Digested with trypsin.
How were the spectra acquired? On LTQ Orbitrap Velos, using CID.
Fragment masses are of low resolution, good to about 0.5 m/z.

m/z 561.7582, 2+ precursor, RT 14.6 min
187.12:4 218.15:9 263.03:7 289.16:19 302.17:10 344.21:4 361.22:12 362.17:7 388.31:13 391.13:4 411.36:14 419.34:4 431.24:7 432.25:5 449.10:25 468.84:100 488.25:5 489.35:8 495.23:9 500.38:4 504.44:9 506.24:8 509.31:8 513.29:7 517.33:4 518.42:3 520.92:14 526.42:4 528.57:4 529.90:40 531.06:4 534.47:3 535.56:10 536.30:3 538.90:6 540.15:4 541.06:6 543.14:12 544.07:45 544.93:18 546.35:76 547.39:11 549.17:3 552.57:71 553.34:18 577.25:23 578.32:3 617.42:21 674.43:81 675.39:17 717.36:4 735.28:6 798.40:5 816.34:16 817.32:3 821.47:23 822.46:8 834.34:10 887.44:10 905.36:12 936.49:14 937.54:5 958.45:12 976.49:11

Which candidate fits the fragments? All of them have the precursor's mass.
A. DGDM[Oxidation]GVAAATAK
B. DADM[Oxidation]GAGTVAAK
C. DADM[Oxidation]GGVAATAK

B, namely DADM[Oxidation]GAGTVAAK.

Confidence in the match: 0.99
Fragment assignments: 218.15 y2, 289.16 y3, 388.31 y4, 489.35 y5, 546.35 y6, 617.42 y7, 674.43 y8, 821.47 y9, 411.36 y9^2, 936.49 y10, 468.84 y10^2, 504.44 y11^2, 187.12 b2, 302.17 b3, 449.10 b4, 506.24 b5, 577.25 b6, 735.28 b8, 834.34 b9, 905.36 b10, 976.49 b11, 431.24 b4-H2O, 488.25 b5-H2O, 717.36 b8-H2O, 816.34 b9-H2O, 887.44 b10-H2O, 958.45 b11-H2O, 552.57 precursor-H2O^2, 547.39 y6 13C, 578.32 b6 13C, 675.39 y8 13C, 817.32 b9-H2O 13C, 822.46 y9 13C, 937.54 y10 13C